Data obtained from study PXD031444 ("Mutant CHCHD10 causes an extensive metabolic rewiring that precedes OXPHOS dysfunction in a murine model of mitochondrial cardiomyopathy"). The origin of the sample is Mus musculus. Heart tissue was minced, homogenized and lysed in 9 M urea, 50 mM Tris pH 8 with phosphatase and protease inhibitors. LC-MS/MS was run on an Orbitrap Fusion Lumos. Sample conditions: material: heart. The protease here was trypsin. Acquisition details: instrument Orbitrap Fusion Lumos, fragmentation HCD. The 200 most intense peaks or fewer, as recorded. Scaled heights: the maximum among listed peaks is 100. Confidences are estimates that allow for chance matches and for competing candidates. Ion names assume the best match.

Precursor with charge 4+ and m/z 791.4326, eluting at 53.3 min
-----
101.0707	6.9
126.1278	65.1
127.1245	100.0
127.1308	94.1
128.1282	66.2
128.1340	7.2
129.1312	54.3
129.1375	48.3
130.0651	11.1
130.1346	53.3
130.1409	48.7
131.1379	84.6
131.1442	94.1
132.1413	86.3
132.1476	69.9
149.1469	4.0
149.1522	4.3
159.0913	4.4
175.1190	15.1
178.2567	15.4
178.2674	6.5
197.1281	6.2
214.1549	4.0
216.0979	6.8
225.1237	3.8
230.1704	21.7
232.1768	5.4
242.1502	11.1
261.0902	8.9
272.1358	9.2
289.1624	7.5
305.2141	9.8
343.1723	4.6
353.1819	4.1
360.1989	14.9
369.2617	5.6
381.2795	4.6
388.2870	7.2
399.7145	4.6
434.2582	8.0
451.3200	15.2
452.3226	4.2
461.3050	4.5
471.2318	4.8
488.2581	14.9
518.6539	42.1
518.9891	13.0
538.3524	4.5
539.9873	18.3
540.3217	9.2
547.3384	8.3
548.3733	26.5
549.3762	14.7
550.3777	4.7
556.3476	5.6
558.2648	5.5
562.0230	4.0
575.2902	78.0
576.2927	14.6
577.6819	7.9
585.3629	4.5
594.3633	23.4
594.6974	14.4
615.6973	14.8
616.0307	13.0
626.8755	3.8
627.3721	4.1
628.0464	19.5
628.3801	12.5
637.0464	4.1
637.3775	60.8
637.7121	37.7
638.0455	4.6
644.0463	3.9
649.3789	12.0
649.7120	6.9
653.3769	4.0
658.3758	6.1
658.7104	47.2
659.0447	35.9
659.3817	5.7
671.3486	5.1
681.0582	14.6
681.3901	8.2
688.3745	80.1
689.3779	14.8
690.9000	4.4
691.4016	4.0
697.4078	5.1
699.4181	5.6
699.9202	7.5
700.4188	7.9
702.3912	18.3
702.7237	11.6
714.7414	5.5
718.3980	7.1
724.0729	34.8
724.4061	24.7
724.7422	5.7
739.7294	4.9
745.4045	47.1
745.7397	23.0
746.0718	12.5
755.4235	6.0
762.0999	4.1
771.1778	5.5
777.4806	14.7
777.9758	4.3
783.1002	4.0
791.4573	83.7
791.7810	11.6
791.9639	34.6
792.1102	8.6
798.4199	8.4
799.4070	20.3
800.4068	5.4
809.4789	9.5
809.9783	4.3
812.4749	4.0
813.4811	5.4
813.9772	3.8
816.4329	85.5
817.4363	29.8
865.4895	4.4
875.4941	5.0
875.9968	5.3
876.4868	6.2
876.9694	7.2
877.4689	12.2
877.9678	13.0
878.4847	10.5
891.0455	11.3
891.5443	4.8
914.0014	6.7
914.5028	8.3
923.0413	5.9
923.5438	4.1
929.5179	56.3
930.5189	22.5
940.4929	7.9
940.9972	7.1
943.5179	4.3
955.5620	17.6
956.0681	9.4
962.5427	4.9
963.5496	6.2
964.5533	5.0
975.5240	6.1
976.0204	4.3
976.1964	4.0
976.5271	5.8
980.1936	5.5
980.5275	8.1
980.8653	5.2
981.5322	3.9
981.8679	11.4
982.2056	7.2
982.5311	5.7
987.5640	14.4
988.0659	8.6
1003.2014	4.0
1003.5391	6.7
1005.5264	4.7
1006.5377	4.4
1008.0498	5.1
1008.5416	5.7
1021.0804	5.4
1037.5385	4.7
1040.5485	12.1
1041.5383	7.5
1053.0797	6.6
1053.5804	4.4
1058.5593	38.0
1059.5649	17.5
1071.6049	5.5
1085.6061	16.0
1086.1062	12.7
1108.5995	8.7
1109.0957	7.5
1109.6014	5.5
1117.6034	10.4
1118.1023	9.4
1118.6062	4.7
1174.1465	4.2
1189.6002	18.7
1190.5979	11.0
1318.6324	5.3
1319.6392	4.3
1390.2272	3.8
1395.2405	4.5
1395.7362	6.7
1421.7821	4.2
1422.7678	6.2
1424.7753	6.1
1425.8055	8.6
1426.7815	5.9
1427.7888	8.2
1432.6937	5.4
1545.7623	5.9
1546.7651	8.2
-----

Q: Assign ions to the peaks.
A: {"175.1190": "y1", "289.1624": "y2", "360.1989": "y3", "488.2581": "y4", "575.2902": "y5", "688.3745": "y6", "816.4329": "y7", "929.5179": "y8", "1058.5593": "y9", "1189.6002": "y10", "1318.6324": "y11", "1432.6937": "y12", "1545.7623": "y13", "369.2617": "b1++", "809.4789": "b6++", "539.9873": "b6+++", "577.6819": "b7+++", "923.0413": "b8++", "615.6973": "b8+++", "987.5640": "b9++", "658.7104": "b9+++", "1053.0797": "b10++", "702.3912": "b10+++", "1117.6034": "b11++", "745.4045": "b11+++", "1174.1465": "b12++", "783.1002": "b12+++", "272.1358": "y2-NH3", "343.1723": "y3-NH3", "471.2318": "y4-NH3", "558.2648": "y5-NH3", "671.3486": "y6-NH3", "798.4199": "y7-H2O", "799.4070": "y7-NH3", "399.7145": "y7-H2O++", "1040.5485": "y9-H2O", "1041.5383": "y9-NH3", "1108.5995": "b11-H2O++", "214.1549": "int IQ-CO", "216.0979": "int SQ", "242.1502": "int IQ", "261.0902": "int EM", "101.0707": "Imm-Q", "305.2141": "whole tag", "126.1278": "reporter ion", "127.1245": "reporter ion", "127.1308": "reporter ion", "128.1282": "reporter ion", "128.1340": "reporter ion", "129.1312": "reporter ion", "129.1375": "reporter ion", "130.1346": "reporter ion", "130.1409": "reporter ion", "131.1379": "reporter ion", "131.1442": "reporter ion", "132.1413": "reporter ion", "132.1476": "reporter ion", "540.3217": "b6+++ isotope", "576.2927": "y5 isotope", "616.0307": "b8+++ isotope", "659.0447": "b9+++ isotope", "659.3817": "b9+++ 2nd isotope", "689.3779": "y6 isotope", "702.7237": "b10+++ isotope", "745.7397": "b11+++ isotope", "746.0718": "b11+++ 2nd isotope", "800.4068": "y7-NH3 isotope", "809.9783": "b6++ isotope", "817.4363": "y7 isotope", "923.5438": "b8++ isotope", "930.5189": "y8 isotope", "988.0659": "b9++ isotope", "1053.5804": "b10++ isotope", "1059.5649": "y9 isotope", "1109.0957": "b11-H2O++ isotope", "1109.6014": "b11-H2O++ 2nd isotope", "1118.1023": "b11++ isotope", "1118.6062": "b11++ 2nd isotope", "1190.5979": "y10 isotope", "1319.6392": "y11 isotope", "1546.7651": "y13 isotope"}

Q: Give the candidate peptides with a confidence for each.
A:
  [TMTpro]-K[TMTpro]K[TMTpro]M[Oxidation]EGDLNEMEIQLSQANR (0.99)